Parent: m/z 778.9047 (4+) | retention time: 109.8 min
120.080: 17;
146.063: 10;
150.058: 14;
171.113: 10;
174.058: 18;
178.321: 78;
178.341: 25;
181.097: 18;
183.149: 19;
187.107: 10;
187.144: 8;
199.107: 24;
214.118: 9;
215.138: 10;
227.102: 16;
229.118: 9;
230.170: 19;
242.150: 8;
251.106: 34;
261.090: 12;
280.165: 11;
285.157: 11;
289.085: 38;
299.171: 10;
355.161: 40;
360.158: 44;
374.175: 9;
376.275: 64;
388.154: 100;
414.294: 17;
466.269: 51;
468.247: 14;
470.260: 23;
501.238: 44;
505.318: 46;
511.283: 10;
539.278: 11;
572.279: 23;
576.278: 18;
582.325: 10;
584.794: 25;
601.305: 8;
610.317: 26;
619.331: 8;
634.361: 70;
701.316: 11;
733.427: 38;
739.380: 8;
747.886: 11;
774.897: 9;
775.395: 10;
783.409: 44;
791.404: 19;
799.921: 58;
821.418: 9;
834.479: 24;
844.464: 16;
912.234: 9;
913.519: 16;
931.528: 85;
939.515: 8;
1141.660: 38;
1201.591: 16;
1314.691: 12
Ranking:
1. (+42.01)-MDVLAEEFGNLTPEQLAAPIPTVEEK(+229.16), 0.99
Modifications: acetylation on the N-terminus and a TMT 6/10/11-plex tag on K26 | Precursor error: +0.3 ppm | Backbone bonds with an ion: 13 of 25 | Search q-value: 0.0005 | Species: Homo sapiens | Order not shown by the fragments: E7-A18, P19-I20
Peak annotations: 376.28 = y1 | 505.32 = y2 | 634.36 = y3 | 733.43 = y4 | 834.48 = y5 | 931.53 = y6 | 466.27 = y6^2+ | 1141.66 = y8 | 174.06 = b1 | 289.09 = b2 | 388.15 = b3 | 501.24 = b4 | 572.28 = b5 | 701.32 = b6 | 913.52 = y6-18 | 146.06 = a1 | 261.09 = a2 | 360.16 = a3 | 171.11 = internal-TP-28 | 181.10 = internal-TP-18 | 187.14 = internal-LT-28 | 199.11 = internal-TP | 215.14 = internal-LT | 227.10 = internal-PE | 229.12 = internal-VE | 242.15 = internal-QL | 285.16 = internal-GNL | 355.16 = internal-PEQ | 468.25 = internal-PEQL | 610.32 = internal-PEQLAA | 120.08 = F immonium | 230.17 = cleaved tag

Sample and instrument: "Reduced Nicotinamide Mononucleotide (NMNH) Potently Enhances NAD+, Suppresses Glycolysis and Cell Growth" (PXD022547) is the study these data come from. Sample source (organism): Homo sapiens. Experimental condition: material: cultured cells. Digestion was done with trypsin. Mass spectrometer: Orbitrap Fusion Lumos. Fragmentation method: HCD.